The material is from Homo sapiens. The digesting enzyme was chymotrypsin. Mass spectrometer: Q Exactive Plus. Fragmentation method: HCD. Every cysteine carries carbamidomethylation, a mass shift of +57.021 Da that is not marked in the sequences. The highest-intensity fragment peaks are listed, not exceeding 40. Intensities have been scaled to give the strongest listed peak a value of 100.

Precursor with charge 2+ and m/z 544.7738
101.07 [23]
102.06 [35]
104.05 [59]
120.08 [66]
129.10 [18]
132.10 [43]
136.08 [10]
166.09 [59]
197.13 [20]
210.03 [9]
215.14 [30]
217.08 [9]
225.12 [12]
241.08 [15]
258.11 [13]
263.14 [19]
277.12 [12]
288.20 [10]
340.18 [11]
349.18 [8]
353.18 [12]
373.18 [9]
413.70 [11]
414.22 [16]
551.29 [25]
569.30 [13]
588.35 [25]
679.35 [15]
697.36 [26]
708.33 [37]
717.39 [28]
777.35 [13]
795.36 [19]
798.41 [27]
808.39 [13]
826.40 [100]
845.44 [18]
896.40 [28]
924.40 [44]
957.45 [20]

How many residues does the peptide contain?
The peptide is 9 residues long.

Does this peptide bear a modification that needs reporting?
None to report.

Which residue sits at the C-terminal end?
L/I (leucine or isoleucine).

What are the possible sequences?
ESRPVQEML (99%)

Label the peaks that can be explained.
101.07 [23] [Imm-Q]
102.06 [35] [a1]
104.05 [59] [Imm-M]
120.08 [66] [n/a]
129.10 [18] [n/a]
132.10 [43] [y1]
136.08 [10] [n/a]
166.09 [59] [n/a]
197.13 [20] [PV internal]
210.03 [9] [n/a]
215.14 [30] [n/a]
217.08 [9] [b2]
225.12 [12] [n/a]
241.08 [15] [n/a]
258.11 [13] [QE internal]
263.14 [19] [y2]
277.12 [12] [n/a]
288.20 [10] [n/a]
340.18 [11] [b6-H2O^2]
349.18 [8] [b6^2]
353.18 [12] [n/a]
373.18 [9] [b3]
413.70 [11] [b7^2]
414.22 [16] [n/a]
551.29 [25] [b5-H2O]
569.30 [13] [b5]
588.35 [25] [n/a]
679.35 [15] [b6-H2O]
697.36 [26] [b6]
708.33 [37] [n/a]
717.39 [28] [n/a]
777.35 [13] [n/a]
795.36 [19] [n/a]
798.41 [27] [a7]
808.39 [13] [b7-H2O]
826.40 [100] [b7]
845.44 [18] [n/a]
896.40 [28] [n/a]
924.40 [44] [n/a]
957.45 [20] [b8]

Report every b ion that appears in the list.
b2, b3, b5, b6, b7 and b8.